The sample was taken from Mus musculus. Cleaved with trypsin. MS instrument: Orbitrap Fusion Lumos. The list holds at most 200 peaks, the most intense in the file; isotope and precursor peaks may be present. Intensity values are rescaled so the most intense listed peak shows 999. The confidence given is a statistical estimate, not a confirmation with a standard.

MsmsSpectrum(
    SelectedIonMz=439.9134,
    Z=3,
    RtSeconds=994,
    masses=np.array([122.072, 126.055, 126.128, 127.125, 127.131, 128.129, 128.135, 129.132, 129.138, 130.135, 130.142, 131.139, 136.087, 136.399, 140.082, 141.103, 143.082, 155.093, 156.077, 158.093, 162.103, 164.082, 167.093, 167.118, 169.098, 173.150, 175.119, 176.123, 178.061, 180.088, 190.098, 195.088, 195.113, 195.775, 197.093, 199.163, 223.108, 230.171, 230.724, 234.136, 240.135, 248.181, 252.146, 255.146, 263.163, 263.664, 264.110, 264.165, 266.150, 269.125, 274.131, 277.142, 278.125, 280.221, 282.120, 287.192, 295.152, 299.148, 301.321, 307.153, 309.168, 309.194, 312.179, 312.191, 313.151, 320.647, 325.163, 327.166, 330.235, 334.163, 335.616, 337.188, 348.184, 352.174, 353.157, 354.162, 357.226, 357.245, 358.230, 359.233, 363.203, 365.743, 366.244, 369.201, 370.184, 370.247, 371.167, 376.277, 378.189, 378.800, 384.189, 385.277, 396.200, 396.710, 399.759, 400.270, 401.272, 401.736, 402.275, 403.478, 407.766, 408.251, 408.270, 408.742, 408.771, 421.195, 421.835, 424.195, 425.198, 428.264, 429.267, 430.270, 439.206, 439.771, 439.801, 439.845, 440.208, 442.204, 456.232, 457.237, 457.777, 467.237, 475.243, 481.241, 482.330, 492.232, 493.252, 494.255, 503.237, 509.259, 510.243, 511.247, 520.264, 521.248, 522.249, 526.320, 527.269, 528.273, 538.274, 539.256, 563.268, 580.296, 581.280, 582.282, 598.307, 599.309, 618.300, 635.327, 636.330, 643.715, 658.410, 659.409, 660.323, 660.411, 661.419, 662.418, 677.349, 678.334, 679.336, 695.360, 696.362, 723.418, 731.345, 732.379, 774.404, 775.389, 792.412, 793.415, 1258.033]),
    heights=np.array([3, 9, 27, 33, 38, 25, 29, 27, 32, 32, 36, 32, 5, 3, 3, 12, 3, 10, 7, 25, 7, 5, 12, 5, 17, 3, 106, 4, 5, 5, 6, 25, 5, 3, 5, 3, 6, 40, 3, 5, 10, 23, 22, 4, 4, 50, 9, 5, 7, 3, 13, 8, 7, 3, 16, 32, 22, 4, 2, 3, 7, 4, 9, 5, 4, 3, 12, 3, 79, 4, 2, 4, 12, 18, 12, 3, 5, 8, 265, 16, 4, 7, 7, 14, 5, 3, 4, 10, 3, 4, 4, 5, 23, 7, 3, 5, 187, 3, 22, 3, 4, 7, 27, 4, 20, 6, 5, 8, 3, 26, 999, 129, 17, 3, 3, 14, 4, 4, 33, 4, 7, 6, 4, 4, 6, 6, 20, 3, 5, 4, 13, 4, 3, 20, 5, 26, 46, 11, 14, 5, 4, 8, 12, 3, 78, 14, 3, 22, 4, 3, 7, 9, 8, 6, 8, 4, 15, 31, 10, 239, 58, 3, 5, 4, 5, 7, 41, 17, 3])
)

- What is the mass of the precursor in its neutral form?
  1316.718 Da; that is (m/z − 1.00728) times 3.

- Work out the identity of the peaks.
    175.119 y1
  312.179 y2
  369.201 y3
  456.232 y4
  527.269 y5
  598.307 y6
  695.360 y7
  348.184 y7++
  792.412 y8
  396.710 y8++
  287.192 b1
  358.230 b2
  429.267 b3
  526.320 b4
  158.093 y1-NH3
  295.152 y2-NH3
  352.174 y3-NH3
  509.259 y5-H2O
  510.243 y5-NH3
  580.296 y6-H2O
  581.280 y6-NH3
  677.349 y7-H2O
  678.334 y7-NH3
  774.404 y8-H2O
  775.389 y8-NH3
  330.235 a2
  401.272 a3
  141.103 internal AP-CO
  143.082 internal AA
  167.093 internal GH-CO
  167.118 internal PP-CO
  169.098 internal AP
  195.088 internal GH
  195.113 internal PP
  240.135 internal AAP
  264.110 internal SGH-H2O
  266.150 internal APP
  282.120 internal SGH
  327.166 internal PAAS
  337.188 internal AAPP
  353.157 internal ASGH
  363.203 internal APPP
  384.189 internal PAASG
  481.241 internal PPAASG
  521.248 internal PAASGH
  230.171 tag ion
  126.128 reporter ion
  127.125 reporter ion
  127.131 reporter ion
  128.129 reporter ion
  128.135 reporter ion
  129.132 reporter ion
  129.138 reporter ion
  130.135 reporter ion
  130.142 reporter ion
  131.139 reporter ion
  176.123 y1 isotope
  354.162 internal ASGH isotope
  359.233 b2 isotope
  402.275 a3 isotope
  430.270 b3 isotope
  457.237 y4 isotope
  511.247 y5-NH3 isotope
  522.249 internal PAASGH isotope
  528.273 y5 isotope
  582.282 y6-NH3 isotope
  599.309 y6 isotope
  679.336 y7-NH3 isotope
  696.362 y7 isotope
  793.415 y8 isotope

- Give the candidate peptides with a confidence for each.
  [+229.1629]-GAAPPPAASGHR, probability 0.99